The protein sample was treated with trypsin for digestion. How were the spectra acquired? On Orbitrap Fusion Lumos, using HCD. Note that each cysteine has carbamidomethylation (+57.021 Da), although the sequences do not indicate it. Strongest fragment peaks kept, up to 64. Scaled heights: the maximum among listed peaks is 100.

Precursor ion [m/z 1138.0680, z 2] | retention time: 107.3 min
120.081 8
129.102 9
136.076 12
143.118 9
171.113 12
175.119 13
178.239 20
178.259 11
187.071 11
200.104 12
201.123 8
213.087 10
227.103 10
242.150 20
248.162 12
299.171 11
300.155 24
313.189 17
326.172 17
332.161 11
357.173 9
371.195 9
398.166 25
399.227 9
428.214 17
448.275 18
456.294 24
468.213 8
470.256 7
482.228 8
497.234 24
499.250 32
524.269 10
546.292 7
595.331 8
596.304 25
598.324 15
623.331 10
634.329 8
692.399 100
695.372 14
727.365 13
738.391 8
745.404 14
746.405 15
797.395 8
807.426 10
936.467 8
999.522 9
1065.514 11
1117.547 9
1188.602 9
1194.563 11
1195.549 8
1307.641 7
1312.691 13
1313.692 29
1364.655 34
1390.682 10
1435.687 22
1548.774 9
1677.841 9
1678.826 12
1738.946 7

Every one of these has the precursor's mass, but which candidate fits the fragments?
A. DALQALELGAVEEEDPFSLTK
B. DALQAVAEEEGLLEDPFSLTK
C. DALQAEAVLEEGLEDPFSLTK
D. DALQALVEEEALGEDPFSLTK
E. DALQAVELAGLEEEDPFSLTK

(E)
The counts of b and y ions that match are 12 for A, 11 for B, 10 for C, 10 for D and 18 for E.

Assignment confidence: 0.99
Identified fragments: y2 (248.162); y4 (448.275); y6 (692.399); y7 (807.426); y8 (936.467); y9 (1065.514); y10 (1194.563); y11 (1307.641); y12 (1364.655); y13 (1435.687); y14 (1548.774); y15 (1677.841); b2 (187.071); b3 (300.155); b4 (428.214); b5 (499.250); b6 (598.324); b7 (727.365); y1-H2O (129.102); b5-NH3 (482.228); AV-CO internal (143.118); AV internal (171.113); QA internal (200.104); SL internal (201.123); DP internal (213.087); LQ internal (242.150); QAV internal (299.171); ALQ internal (313.189); PFS internal (332.161); ELAG internal (371.195); PFSLT internal (546.292); imm F (120.081)